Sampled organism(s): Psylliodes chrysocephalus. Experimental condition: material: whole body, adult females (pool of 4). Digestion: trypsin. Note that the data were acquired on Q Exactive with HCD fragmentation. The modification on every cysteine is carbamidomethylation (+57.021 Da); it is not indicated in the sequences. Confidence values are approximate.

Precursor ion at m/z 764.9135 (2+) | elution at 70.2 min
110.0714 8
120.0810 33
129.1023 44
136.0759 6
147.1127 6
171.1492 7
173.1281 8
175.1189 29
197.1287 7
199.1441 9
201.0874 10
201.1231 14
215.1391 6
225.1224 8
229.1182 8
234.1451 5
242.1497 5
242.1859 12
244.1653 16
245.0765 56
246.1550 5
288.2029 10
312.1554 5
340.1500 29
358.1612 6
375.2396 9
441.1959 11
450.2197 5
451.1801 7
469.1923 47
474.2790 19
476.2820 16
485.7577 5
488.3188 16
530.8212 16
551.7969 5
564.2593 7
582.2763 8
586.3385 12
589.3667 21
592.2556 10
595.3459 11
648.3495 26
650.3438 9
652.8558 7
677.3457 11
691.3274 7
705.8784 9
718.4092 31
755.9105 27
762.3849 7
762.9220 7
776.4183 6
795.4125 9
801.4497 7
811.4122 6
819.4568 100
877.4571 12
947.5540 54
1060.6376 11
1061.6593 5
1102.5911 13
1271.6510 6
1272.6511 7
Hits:
  (-17.03)-QLDELKTELTSLR - near certain, 99%
Elemental formula: C66H113N17O24 | Theoretical neutral mass: 1527.8144 Da | Cleavages seen: 10 of 12 | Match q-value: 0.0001 | Protein match: Large ribosomal subunit protein uL29 (PSYICH_LOCUS8402, A0A9P0CZA9) | Observed mass: 1527.812 Da | Stretches of unproven order: Q1-L2, T10-S11
Interpreted peaks:
110.0714 8 none
120.0810 33 none
129.1023 44 none
136.0759 6 none
147.1127 6 none
171.1492 7 none
173.1281 8 internal SL-CO
175.1189 29 y1
197.1287 7 a2
199.1441 9 none
201.0874 10 none
201.1231 14 internal SL
215.1391 6 internal LT
225.1224 8 b2
229.1182 8 internal LD
234.1451 5 none
242.1497 5 none
242.1859 12 internal LK
244.1653 16 none
245.0765 56 internal DE
246.1550 5 none
288.2029 10 y2
312.1554 5 a3
340.1500 29 b3
358.1612 6 internal LDE
375.2396 9 none
441.1959 11 a4
450.2197 5 none
451.1801 7 b4-H2O
469.1923 47 b4
474.2790 19 y8++
476.2820 16 y4
485.7577 5 none
488.3188 16 none
530.8212 16 y9++
551.7969 5 none
564.2593 7 none
582.2763 8 b5
586.3385 12 y10-H2O++
589.3667 21 y5
592.2556 10 none
595.3459 11 y10++
648.3495 26 none
650.3438 9 none
652.8558 7 y11++
677.3457 11 none
691.3274 7 none
705.8784 9 none
718.4092 31 y6
755.9105 27 parent-H2O++
762.3849 7 none
762.9220 7 none
776.4183 6 none
795.4125 9 none
801.4497 7 y7-H2O
811.4122 6 b7
819.4568 100 y7
877.4571 12 none
947.5540 54 y8
1060.6376 11 y9
1061.6593 5 none
1102.5911 13 none
1271.6510 6 none
1272.6511 7 none